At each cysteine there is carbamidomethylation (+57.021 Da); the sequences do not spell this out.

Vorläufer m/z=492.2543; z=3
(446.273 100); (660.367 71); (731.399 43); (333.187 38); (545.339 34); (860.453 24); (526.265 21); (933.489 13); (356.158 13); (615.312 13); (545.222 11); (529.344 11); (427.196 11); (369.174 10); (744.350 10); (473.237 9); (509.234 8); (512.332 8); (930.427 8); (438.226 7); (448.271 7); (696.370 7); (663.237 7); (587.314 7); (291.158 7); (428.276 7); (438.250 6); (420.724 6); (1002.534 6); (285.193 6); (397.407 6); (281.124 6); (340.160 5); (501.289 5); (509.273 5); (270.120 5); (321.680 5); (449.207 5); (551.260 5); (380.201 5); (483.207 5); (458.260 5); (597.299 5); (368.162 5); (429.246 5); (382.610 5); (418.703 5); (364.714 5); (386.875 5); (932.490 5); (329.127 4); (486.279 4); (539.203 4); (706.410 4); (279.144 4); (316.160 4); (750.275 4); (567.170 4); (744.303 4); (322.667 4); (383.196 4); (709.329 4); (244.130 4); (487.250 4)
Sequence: ASAGVSAAEADVLSAR
Match probability: 90%
PTMs: none | Calculated mass: 1473.7423 Da | Error: -0.9 ppm | Intensity explained: 59% | Cleavages seen: 7 of 15 | Protein: Type I secretion outer membrane protein rsaFb (rsaFb, A0A0H3C7S5) | Protein positions: 113-128 | Protein's organism: Caulobacter vibrioides | Neutral mass: 1473.741 Da
Assignments: 333.187 -> y3, 446.273 -> y4, 545.339 -> y5, 660.367 -> y6, 731.399 -> y7, 860.453 -> y8, 1002.534 -> y10, 473.237 -> b6, 615.312 -> b8, 744.350 -> b9, 930.427 -> b11, 316.160 -> y3-NH3, 429.246 -> y4-NH3, 321.680 -> y6-H2O²⁺, 526.265 -> b7-H2O, 597.299 -> b8-H2O, 587.314 -> a8, 244.130 -> internal GVS

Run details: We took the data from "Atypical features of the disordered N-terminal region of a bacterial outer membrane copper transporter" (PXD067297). Species of origin: Caulobacter vibrioides NA1000. Conditions of this sample: strain: NA1000; medium: PYE. Digest: trypsin. MS used: timsTOF Pro.